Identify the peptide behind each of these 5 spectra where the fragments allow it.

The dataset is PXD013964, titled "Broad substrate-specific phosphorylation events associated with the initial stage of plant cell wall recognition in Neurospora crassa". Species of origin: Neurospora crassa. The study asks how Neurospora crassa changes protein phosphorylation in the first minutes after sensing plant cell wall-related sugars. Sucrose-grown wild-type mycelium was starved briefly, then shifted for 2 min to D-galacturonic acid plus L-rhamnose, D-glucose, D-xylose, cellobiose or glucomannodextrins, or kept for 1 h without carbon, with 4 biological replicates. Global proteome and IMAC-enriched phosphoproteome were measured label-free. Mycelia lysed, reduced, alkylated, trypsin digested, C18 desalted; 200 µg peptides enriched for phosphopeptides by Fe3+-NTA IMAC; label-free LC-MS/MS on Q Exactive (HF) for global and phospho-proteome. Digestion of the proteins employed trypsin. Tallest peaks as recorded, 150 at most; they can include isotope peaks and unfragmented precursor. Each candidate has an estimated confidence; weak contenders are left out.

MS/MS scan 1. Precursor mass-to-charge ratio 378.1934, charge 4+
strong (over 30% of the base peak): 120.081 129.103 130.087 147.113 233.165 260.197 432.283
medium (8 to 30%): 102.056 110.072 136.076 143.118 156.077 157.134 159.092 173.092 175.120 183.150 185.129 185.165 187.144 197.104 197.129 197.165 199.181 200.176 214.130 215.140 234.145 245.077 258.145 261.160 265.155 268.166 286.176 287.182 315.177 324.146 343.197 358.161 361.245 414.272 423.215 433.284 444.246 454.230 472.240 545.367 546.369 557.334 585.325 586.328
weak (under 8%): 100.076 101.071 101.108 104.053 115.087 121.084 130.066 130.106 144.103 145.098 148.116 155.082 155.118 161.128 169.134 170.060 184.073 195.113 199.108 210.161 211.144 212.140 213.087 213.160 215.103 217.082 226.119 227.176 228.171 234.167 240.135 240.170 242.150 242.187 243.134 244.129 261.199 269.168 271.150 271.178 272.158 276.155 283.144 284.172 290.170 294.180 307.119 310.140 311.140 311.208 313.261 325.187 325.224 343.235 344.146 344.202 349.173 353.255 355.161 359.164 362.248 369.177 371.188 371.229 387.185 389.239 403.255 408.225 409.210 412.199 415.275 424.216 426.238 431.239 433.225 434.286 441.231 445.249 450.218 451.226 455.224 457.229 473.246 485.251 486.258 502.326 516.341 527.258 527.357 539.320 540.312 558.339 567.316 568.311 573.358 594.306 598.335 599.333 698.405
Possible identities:
1. GRTPDELFYFKH	highly likely, 95%
Measured neutral mass: 1508.744 Da; Order not shown by the fragments: G1-R2, P4-D5, E6-L7
Peak assignments: immonium F 120.081 | immonium H 110.072 | y1 156.077 | immonium Y 136.076 | immonium E 102.056 | b2 214.130 | b3 315.177 | b2-NH3 197.104 | b8-NH3(2+) 450.218 | immonium K 101.108 | immonium F M+1 121.084 | y4 594.306 | b5 527.258 | y3 431.239 | y2 284.172 | y5(2+) 371.188

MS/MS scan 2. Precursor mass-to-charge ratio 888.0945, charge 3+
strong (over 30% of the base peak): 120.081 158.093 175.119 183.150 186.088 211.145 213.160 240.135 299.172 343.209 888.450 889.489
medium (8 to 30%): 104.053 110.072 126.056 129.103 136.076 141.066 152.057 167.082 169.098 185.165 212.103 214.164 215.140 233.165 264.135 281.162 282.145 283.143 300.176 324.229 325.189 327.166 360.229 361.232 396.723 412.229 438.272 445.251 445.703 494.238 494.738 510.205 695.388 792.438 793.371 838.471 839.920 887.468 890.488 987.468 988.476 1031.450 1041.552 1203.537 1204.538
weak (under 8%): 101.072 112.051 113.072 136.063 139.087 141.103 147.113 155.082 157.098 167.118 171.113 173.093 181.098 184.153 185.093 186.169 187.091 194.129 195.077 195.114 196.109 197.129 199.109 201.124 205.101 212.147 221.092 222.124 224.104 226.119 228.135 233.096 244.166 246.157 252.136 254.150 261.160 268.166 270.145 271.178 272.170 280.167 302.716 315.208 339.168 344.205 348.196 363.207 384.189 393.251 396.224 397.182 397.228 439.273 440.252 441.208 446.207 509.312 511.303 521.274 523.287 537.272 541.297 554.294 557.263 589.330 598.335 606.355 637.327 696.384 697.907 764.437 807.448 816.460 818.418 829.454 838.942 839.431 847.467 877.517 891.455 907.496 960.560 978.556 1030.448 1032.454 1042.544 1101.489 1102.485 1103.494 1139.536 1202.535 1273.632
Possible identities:
1. NAIPIINPATGITMTS[Phospho]PPPSVS[Phospho]PAR	about even, 60%
2. NAIPIINPATGITMT[Phospho]SPPPSVS[Phospho]PAR	less likely, 30%
3. NAIPIINPATGIT[Phospho]MTSPPPSVS[Phospho]PAR	less likely, 5%
Measured neutral mass: 2661.262 Da
Peak assignments for the first candidate: b3 299.172 | b2 186.088 | a2 158.093 | int IP 211.145 | int IP-CO 183.150 | y3 343.209 | y1 175.119 | int PIIN 438.272 | y7-H3PO4 695.388 | b3-NH3 282.145 | y8-H3PO4 792.438 | y9 987.468 | y8-H3PO4(2+) 396.723 | int IPI 324.229 | y9(2+) 494.238 | y4-H3PO4 412.229 | b3-H2O 281.162 | y9-H3PO4(2+) 445.251 | int NP 212.103 | b3 M+1 300.176 | int IT 215.140 | y7 793.371 | int PA 169.098 | int PS-H2O 167.082 | y9 M+1 988.476 | int INP 325.189 | int PATG 327.166 | int NPA 283.143 | y4 510.205 | y9(2+) M+1 494.738 | immonium M 104.053 | int IT-H2O 197.129 | int PAT 270.145 | int IN 228.135 | int PP 195.114 | b2 M+1 187.091 | y7-H3PO4(2+) 348.196 | b8-NH3 816.460 | int PA-CO 141.103 | int PATGI 440.252 | b4 396.224 | int PIIN M+1 439.273 | int PATGIT 541.297 | y5-H3PO4 511.303 | y2 246.157 | int PP-CO 167.118 | int PAT-H2O 252.136 | int PS-CO 157.098 | a3 271.178 | int AT-H2O 155.082 | y7(2+) 397.182 | y6-H3PO4 598.335 | y8-H3PO4(2+) M+1 397.228 | int IP M+1 212.147 | int PS 185.093 | int TM-CO 205.101 | b5 509.312 | int AT 173.093 | int NPAT 384.189 | int IP-CO M+1 184.153 | int GI 171.113 | int TM 233.096

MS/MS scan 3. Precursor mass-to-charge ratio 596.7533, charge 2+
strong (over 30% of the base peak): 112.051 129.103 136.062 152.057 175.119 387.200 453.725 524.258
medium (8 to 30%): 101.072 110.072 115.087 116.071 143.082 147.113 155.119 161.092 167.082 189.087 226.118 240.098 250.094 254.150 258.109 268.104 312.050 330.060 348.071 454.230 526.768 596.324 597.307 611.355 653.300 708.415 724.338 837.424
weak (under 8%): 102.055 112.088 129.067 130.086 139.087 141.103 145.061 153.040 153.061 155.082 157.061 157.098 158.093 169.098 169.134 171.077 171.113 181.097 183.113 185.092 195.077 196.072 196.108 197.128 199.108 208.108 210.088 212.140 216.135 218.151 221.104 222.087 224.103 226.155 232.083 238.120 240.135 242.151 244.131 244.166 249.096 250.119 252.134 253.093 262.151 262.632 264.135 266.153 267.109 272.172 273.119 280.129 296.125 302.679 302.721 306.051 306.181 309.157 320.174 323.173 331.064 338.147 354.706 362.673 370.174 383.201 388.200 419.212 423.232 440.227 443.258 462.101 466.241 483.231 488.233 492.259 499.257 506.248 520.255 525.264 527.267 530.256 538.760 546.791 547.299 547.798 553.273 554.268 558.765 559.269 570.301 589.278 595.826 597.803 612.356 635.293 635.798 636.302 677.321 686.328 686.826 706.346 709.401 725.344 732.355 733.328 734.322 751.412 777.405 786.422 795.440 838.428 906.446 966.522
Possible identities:
1. TSS[Phospho]LAEHPDR	almost certain, 98%
Measured neutral mass: 1191.492 Da; Order not shown by the fragments: T1-S2, P8-D9
Peak assignments: y1 175.119 | y3 387.200 | y8-H3PO4(2+) 453.725 | y4 524.258 | immonium H 110.072 | y6 724.338 | a2 161.092 | y5 653.300 | y7 837.424 | y8-H3PO4(2+) M+1 454.230 | b3-H3PO4 258.109 | b2 189.087 | immonium R-NH3 112.088 | y8-H3PO4 906.446 | y1-NH3 158.093 | y4 M+1 525.264 | y7 M+1 838.428 | b2-H2O 171.077 | y5-H2O 635.293 | y3-NH3 370.174 | immonium E 102.055 | y6 M+1 725.344 | y6(2+) 362.673 | y3 M+1 388.200 | y4-H2O 506.248 | y7(2+) 419.212 | y2-NH3 273.119 | y5-H2O M+1 636.302 | int AEH 338.147

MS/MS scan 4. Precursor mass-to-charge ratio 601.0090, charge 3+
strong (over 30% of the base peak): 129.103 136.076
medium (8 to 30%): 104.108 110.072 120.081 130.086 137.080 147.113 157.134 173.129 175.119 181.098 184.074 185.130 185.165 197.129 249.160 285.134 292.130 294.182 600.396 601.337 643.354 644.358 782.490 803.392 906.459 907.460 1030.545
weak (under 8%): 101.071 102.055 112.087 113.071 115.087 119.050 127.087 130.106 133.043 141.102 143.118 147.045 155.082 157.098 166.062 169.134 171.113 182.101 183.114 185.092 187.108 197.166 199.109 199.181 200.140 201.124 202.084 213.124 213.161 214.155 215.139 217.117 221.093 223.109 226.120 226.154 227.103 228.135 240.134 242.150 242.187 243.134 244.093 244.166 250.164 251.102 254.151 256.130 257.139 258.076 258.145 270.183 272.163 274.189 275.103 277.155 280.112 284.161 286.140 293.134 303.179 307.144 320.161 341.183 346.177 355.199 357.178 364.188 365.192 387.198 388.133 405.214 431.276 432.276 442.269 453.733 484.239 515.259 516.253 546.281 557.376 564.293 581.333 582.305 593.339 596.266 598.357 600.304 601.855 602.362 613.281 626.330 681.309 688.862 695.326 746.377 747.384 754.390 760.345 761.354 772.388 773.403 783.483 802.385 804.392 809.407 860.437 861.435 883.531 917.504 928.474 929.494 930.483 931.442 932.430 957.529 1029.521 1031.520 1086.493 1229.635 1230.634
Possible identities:
1. AILKLENIPKEEEFK	highly likely, 90%
Measured neutral mass: 1800.005 Da; Order not shown by the fragments: A1-I2, L3-I8
Peak assignments: y1-H2O 129.103 | a2 157.134 | y7 906.459 | immonium F 120.081 | y1 147.113 | b2 185.130 | y2 294.182 | y1-NH3 130.086 | y7 M+1 907.460 | y1-H2O M+1 130.106 | immonium E 102.055 | y3-H2O 405.214 | y2-NH3 277.155 | y5 681.309 | y7(2+) 453.733 | y6 809.407

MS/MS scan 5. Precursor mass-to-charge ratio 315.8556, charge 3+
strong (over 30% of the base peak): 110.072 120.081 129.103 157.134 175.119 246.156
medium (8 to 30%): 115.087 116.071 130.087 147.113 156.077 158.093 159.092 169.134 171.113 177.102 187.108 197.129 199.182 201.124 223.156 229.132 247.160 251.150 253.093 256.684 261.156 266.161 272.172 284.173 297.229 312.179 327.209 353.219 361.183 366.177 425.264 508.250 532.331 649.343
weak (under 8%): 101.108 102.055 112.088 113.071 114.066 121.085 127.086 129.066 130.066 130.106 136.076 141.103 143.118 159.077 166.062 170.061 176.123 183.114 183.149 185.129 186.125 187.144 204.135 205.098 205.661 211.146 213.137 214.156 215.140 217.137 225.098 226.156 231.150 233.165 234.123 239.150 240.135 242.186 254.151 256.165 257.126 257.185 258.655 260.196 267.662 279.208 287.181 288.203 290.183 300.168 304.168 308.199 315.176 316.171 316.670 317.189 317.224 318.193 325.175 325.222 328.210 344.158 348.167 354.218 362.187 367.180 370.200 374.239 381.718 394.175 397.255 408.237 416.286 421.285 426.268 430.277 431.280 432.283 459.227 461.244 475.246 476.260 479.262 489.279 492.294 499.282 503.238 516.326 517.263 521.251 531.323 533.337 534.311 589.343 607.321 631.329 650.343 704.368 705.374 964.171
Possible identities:
1. LKPVFDAR	almost certain, 99%
Measured neutral mass: 944.545 Da; Order not shown by the fragments: L1-K2
Peak assignments: immonium F 120.081 | y2 246.156 | y1 175.119 | y3 361.183 | y1-NH3 158.093 | y2 M+1 247.160 | y4 508.250 | y2-NH3 229.132 | immonium R-NH3 112.088 | immonium F M+1 121.085 | y1 M+1 176.123 | y6 704.368 | y6 M+1 705.374 | b4-NH3(2+) 211.146 | int KPV 325.222 | b2 242.186 | y5 607.321 | y3 M+1 362.187 | immonium K 101.108 | y3-NH3 344.158 | b4-NH3 421.285 | int PVFD 459.227